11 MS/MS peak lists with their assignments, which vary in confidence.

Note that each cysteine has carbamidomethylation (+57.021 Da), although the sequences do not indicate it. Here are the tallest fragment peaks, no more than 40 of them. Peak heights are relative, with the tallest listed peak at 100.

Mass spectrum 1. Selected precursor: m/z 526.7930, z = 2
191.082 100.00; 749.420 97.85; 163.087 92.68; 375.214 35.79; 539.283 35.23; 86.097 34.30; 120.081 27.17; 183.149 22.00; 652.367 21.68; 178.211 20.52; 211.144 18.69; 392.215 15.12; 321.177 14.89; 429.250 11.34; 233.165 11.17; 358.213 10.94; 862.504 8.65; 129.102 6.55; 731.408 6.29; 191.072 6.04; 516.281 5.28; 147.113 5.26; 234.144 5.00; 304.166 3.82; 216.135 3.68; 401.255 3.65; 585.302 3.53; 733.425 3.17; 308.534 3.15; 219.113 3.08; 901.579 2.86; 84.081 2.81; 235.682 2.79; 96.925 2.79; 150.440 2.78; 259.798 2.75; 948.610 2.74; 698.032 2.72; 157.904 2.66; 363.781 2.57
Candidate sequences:
- [Acetyl]-FLPLFASSK at M+1: 0.90
Chemical formula: C52H78N10O13 | Backbone bonds with an ion: 8 of 8 | Measured neutral mass: 1051.571 Da (M+1 peak)
Identified fragments: Imm-K-NH3 at 84.081; Imm-L/I at 86.097; Imm-F at 120.081; y1-H2O+ at 129.102; y1+ at 147.113; internal LP-CO at 183.149; internal LP at 211.144; y2-H2O+ at 216.135; internal FA at 219.113; y2+ at 234.144; y3+ at 321.177; internal PLF at 358.213; y7++ at 375.214; y4+ at 392.215; internal PLFA at 429.250; internal PLFAS at 516.281; y5+ at 539.283; y6+ at 652.367; b6+ at 731.408; y7+ at 749.420; y8+ at 862.504

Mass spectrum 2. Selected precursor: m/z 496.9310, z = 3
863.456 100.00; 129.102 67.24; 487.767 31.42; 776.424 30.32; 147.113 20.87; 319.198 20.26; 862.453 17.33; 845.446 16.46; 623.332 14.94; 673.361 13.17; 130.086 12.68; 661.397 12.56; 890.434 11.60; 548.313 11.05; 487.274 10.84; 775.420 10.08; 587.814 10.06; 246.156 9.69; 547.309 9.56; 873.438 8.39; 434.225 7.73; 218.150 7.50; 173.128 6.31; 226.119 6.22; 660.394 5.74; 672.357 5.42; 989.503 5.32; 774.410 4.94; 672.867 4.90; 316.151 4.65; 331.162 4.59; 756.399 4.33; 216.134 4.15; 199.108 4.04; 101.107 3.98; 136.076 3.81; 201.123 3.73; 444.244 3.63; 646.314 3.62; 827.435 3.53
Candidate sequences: unidentified
Measured neutral mass: 1487.771 Da

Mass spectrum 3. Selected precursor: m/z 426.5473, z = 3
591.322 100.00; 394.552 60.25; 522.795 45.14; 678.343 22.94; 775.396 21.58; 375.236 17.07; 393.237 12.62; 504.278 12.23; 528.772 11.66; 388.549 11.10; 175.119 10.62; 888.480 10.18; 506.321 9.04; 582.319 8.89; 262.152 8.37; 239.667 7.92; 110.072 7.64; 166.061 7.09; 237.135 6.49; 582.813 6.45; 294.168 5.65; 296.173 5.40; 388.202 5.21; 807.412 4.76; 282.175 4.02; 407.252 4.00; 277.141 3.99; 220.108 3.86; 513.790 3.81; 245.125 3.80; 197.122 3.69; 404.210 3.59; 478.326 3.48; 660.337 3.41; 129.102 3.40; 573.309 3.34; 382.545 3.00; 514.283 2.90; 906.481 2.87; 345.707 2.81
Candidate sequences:
- [Acetyl]-VDNVRM[Oxidation]EISR at M+1: 0.85
Chemical formula: C51H89N17O19S | Backbone bonds with an ion: 6 of 9 | Measured neutral mass: 1276.620 Da (M+1 peak)
Identified fragments: y1+ at 175.119; y2-NH3+ at 245.125; y2+ at 262.152; y3+ at 375.236; y6++ at 404.210; y4+ at 504.278; y6+ at 807.412; y7-H2O+ at 888.480; y7+ at 906.481

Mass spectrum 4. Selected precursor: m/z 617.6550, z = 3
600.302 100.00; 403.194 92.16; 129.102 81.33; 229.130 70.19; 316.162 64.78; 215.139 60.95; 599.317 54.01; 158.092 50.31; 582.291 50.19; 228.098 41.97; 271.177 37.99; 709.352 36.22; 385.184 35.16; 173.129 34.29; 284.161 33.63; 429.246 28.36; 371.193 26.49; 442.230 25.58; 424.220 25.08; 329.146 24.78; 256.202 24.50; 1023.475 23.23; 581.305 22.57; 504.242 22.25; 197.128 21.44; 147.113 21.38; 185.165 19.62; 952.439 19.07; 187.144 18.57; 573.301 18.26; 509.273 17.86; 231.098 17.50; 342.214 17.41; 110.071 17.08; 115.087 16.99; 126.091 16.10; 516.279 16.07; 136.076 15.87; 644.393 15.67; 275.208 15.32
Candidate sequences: unidentified
Measured neutral mass: 1849.943 Da

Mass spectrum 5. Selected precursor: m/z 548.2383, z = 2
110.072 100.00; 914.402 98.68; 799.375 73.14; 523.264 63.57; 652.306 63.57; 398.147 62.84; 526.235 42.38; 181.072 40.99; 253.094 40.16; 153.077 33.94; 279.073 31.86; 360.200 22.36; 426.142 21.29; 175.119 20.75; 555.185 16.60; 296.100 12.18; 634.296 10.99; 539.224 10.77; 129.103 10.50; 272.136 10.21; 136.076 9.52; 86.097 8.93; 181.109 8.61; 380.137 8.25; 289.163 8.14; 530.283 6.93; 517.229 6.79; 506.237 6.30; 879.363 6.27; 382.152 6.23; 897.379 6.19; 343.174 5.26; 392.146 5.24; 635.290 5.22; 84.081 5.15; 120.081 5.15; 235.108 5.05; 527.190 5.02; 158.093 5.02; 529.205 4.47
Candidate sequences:
- [Acetyl]-HDFEYANR at M+2: 0.99
Chemical formula: C48H64N14O16 | Backbone bonds with an ion: 7 of 7 | Measured neutral mass: 1094.462 Da (M+2 peak)
Identified fragments: Imm-H at 110.072; Imm-F at 120.081; Imm-Y at 136.076; y1-NH3+ at 158.093; y1+ at 175.119; internal YA at 235.108; y2-NH3+ at 272.136; y2+ at 289.163; y3-NH3+ at 343.174; y3+ at 360.200; internal DFE at 392.146; y4-NH3+ at 506.237; y4+ at 523.264; y5-H2O+ at 634.296; y5-H2O+ isotope at 635.290; y5+ at 652.306; y6+ at 799.375; y7-NH3+ at 897.379; y7+ at 914.402

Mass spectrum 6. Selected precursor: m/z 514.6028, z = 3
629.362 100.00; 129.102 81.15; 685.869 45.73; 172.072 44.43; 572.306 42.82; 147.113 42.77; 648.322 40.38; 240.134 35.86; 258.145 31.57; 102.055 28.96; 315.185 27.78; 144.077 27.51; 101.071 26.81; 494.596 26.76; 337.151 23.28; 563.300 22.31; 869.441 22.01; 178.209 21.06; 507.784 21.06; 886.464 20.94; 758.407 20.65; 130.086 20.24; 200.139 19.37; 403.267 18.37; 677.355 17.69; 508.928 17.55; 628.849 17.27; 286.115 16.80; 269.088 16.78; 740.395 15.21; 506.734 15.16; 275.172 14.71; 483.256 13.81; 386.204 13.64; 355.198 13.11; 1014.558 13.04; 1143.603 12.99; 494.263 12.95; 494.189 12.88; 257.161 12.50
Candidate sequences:
- [Acetyl]-QNIEKQEPEKQK at M+1: 0.65
- [Acetyl]-Q[Deamidated]NIEKQEPEKQK: 0.15
- [Acetyl]-QN[Deamidated]IEKQEPEKQK: 0.10
Measured neutral mass: 1540.787 Da (M+1 peak)
Identified fragments, assuming the first: Imm-Q at 101.071; Imm-E at 102.055; y1-H2O+ at 129.102; y1-NH3+ at 130.086; y1+ at 147.113; y2-H2O+ at 257.161; y2-NH3+ at 258.145; y2+ at 275.172; y5++ at 315.185; internal PEK at 355.198; internal EKQ at 386.204; y3+ at 403.267; internal KQEP at 483.256; y8++ at 507.784; y9-H2O++ at 563.300; y9++ at 572.306; y10++ at 628.849; y5+ at 629.362; y11-NH3++ at 677.355; y11++ at 685.869; y6-H2O+ at 740.395; y6+ at 758.407; y7-NH3+ at 869.441; y7+ at 886.464; y8+ at 1014.558; y9+ at 1143.603

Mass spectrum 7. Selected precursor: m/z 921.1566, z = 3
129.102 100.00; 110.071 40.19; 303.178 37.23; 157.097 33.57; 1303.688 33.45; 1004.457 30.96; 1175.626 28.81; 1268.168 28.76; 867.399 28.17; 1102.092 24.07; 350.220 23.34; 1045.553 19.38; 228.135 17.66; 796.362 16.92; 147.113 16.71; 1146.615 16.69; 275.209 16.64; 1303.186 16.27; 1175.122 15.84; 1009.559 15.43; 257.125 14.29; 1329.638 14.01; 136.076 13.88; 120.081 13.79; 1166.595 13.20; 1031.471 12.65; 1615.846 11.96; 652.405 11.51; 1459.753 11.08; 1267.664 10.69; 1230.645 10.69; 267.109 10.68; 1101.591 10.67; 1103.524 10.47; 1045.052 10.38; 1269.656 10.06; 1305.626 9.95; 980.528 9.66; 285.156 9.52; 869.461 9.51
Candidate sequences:
- [Acetyl]-IAGQFLETSRDIQLHLEDTYLKK at M+1: 0.98
Chemical formula: C124H198N32O39 | Backbone bonds with an ion: 11 of 22 | Measured neutral mass: 2760.448 Da (M+1 peak)
Identified fragments: Imm-H at 110.071; Imm-F at 120.081; y1-H2O+ at 129.102; Imm-Y at 136.076; y1+ at 147.113; internal AGQ at 257.125; y2+ at 275.209; y5+ at 652.405; y16++ at 980.528; y8+ at 1009.559; y17++ at 1045.052; y17++ isotope at 1045.553; y18++ at 1101.591; y18++ isotope at 1102.092; y9+ at 1146.615; y19++ at 1175.122; y19++ isotope at 1175.626; y20-NH3++ at 1230.645; y21++ at 1267.664; y21++ isotope at 1268.168; y22++ at 1303.186; y22++ isotope at 1303.688

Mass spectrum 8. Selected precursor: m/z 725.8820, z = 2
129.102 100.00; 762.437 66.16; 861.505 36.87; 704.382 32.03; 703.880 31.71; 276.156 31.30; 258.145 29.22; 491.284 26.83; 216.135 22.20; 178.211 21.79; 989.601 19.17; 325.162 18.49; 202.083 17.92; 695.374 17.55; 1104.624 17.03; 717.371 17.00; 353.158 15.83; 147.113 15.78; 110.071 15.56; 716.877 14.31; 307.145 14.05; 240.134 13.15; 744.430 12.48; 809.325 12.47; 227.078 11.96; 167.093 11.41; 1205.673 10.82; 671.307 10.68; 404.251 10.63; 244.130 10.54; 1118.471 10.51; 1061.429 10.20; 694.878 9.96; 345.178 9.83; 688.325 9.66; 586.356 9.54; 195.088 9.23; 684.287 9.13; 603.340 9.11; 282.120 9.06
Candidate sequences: unassigned
Measured neutral mass: 1449.749 Da

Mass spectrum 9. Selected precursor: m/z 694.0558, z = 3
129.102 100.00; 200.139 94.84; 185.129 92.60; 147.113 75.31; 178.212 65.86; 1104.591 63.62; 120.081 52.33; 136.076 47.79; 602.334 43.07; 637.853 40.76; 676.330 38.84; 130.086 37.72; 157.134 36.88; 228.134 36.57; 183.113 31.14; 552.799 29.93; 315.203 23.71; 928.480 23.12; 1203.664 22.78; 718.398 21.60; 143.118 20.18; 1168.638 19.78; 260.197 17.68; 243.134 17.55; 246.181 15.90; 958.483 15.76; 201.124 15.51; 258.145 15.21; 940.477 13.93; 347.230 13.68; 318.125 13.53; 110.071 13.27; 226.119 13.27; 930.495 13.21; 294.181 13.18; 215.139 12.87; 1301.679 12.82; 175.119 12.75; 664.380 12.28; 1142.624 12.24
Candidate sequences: unknown
Measured neutral mass: 2079.146 Da

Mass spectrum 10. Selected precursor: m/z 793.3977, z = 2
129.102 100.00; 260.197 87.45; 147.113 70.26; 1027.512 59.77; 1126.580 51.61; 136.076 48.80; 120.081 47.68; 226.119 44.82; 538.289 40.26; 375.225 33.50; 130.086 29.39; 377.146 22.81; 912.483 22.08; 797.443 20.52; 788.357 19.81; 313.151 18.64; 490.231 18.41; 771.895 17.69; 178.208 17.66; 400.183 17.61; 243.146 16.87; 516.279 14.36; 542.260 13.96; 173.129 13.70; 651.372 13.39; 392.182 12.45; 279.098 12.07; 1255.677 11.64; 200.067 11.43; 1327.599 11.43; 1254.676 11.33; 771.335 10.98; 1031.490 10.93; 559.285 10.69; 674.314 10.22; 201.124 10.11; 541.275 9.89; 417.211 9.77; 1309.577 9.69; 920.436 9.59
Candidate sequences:
- [Acetyl]-SSN[Deamidated]KVDNFLYDIK: 0.90
Chemical formula: C71H108N16O25 | Backbone bonds with an ion: 9 of 12 | Measured neutral mass: 1584.781 Da
Identified fragments: Imm-F at 120.081; y1-H2O+ at 129.102; y1-NH3+ at 130.086; Imm-Y at 136.076; y1+ at 147.113; y2+ at 260.197; internal YD at 279.098; y3+ at 375.225; internal DNF at 377.146; internal LYD at 392.182; internal DNFL at 490.231; y4+ at 538.289; y5+ at 651.372; y7+ at 912.483; y8+ at 1027.512; y9+ at 1126.580; y10+ at 1254.676; y10+ isotope at 1255.677

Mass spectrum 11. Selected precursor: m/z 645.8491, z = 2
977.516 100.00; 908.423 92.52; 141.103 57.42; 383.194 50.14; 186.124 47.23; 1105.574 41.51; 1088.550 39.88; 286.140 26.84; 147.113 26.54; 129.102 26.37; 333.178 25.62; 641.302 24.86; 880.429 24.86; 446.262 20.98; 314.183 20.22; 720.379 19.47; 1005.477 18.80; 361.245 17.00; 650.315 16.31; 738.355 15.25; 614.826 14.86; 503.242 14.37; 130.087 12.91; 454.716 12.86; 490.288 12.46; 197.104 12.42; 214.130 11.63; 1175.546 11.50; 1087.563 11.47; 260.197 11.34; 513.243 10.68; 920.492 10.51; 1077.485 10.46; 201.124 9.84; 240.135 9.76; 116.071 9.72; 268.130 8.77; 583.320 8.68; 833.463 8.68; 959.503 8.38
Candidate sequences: unknown
Measured neutral mass: 1289.684 Da

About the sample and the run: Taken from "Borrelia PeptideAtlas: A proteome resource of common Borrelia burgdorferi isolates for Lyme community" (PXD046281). The sample was sourced from Borreliella burgdorferi.